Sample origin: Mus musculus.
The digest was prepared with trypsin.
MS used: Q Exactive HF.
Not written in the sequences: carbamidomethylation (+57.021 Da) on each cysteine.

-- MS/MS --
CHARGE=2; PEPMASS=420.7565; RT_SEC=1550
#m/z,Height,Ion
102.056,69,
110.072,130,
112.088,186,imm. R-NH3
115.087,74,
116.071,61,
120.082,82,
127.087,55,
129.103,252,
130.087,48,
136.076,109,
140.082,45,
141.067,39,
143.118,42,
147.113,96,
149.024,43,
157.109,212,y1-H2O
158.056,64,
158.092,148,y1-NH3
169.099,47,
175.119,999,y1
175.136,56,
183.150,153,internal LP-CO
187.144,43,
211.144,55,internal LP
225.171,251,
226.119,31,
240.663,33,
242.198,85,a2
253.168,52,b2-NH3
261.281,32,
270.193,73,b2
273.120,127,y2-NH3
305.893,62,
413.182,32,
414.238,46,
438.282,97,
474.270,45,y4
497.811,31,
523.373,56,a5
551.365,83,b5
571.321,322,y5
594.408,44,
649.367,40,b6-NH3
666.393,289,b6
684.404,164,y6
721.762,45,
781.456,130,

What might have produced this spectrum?
RLPLADR
Est. probability: 99%
Alternative assignments: none in contention

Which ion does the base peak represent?
m/z 175.119 corresponds to y1, i.e. the last residue (R), charge 1+.

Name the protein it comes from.
Exocyst complex component 3-like 2 (Exoc3l2, D3YUP5), residues 353 to 359.